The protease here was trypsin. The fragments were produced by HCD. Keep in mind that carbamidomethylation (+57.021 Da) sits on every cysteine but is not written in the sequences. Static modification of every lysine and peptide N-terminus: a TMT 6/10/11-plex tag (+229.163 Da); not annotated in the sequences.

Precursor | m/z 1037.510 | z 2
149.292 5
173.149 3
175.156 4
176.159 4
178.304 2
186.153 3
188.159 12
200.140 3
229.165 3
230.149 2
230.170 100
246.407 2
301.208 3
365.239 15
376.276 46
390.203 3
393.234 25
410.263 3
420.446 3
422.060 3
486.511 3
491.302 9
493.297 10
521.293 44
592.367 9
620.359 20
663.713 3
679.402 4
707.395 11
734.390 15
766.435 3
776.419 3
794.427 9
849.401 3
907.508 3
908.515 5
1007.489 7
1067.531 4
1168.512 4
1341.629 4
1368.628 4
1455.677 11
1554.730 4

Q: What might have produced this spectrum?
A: YQVSSLCGTDNEDK (prob. 99%)

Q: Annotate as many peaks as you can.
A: 230.170 intact tag, 376.276 y1, 521.293 b2, 393.234 b1, 620.359 b3, 734.390 y4, 365.239 a1, 707.395 b4, 493.297 a2, 491.302 y2, 794.427 b5, 592.367 a3, 1007.489 y7, 679.402 a4, 1067.531 b7, 907.508 b6, 776.419 b5-18, 766.435 a5

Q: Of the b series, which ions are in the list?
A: b1, b2, b3, b4, b5, b6 and b7.